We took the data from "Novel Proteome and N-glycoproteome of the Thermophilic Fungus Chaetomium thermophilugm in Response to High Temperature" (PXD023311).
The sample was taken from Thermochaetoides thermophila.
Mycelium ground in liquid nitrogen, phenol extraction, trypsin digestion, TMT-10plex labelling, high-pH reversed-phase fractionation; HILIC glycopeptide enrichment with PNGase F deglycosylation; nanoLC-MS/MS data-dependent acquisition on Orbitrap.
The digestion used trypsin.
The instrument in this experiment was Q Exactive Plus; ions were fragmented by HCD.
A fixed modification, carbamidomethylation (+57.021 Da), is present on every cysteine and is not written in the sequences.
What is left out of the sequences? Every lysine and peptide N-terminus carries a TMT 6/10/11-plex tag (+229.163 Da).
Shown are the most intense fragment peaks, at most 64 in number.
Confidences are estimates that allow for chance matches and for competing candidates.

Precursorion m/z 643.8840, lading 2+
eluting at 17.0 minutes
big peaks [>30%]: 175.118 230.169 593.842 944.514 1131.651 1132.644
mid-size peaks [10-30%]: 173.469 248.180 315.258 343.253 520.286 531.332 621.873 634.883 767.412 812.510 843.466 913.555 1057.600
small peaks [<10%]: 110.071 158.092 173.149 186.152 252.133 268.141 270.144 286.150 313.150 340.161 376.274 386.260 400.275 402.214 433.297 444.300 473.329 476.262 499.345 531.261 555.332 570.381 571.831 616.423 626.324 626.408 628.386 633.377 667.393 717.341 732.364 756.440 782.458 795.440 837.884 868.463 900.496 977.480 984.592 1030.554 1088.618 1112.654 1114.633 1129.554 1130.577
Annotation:
175.118 y1 +R
756.440 y7
843.466 y8 +S
944.514 y9 +T
343.253 b1 +L
444.300 b2 +T
531.332 b3 +S
812.510 b6 +LPA
913.555 b7 +T
984.592 b8 +A
1112.654 b9 +Q
158.092 y1-NH3
286.150 y2-NH3
626.324 y6-NH3
626.408 b4-H2O
315.258 a1
634.883 precursor-H2O++
252.133 int(PAT-H2O)
270.144 int(PAT)
230.169 cleaved tag
Proposed sequence: LTSLPATAQR 99%
Modifications: only the fixed ones | Formula: C53[13C]4H100N15[15N]O17 | Calculated mass: 1285.7557 Da | Error: -1.7 ppm | Share of listed intensity explained: 38% | Cleavages seen: 7 of 9 | Protein match: 64 kDa mitochondrial NADH dehydrogenase-like protein (CTHT_0039370, G0S494) | Residues: 562-571 | Species: Chaetomium thermophilum | Observed mass: 1285.753 Da